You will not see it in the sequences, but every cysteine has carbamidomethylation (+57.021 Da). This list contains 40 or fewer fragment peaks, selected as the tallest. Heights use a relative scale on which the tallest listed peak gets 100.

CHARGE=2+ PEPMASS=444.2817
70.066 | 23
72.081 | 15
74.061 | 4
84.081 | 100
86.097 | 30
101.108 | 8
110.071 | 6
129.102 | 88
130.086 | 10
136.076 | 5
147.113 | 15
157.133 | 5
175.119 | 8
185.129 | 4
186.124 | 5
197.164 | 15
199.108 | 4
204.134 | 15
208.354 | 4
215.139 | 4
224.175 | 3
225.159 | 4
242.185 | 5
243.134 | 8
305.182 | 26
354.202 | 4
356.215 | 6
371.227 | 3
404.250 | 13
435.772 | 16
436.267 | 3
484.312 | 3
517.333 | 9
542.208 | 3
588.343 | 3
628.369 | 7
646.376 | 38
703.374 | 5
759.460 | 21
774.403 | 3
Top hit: KIEIVTGK
ID confidence: confident
Modifications: none
Molecular formula: C40H74N10O12
From protein: DUF5130 domain-containing protein (RAM_34985, A0A9R0P3B1)
Protein positions: 104-111
Taxon: Amycolatopsis mediterranei
Stretches of unproven order: none
Identified fragments: [(147.113, "y1+"), (204.134, "y2+"), (305.182, "y3+"), (404.250, "y4+"), (517.333, "y5+"), (646.376, "y6+"), (759.460, "y7+"), (242.185, "b2+"), (371.227, "b3+"), (484.312, "b4+"), (129.102, "y1-H2O+"), (130.086, "y1-NH3+"), (186.124, "y2-H2O+"), (628.369, "y6-H2O+"), (224.175, "b2-H2O+"), (225.159, "b2-NH3+"), (354.202, "b3-NH3+"), (101.108, "a1+"), (435.772, "precursor-NH3++"), (215.139, "int IE-CO"), (243.134, "int IE"), (356.215, "int IEI"), (72.081, "imm V"), (74.061, "imm T"), (84.081, "imm K-NH3"), (86.097, "imm L/I")]

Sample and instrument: Material from Amycolatopsis mediterranei S699 was analysed. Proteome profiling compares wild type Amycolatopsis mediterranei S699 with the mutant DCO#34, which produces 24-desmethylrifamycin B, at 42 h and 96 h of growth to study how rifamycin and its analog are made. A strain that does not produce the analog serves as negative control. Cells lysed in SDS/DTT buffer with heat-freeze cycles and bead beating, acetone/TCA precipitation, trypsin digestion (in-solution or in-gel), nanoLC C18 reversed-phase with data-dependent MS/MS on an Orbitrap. Experimental condition: material: cells. Protein digestion was performed with trypsin. The instrument in this experiment was Q Exactive.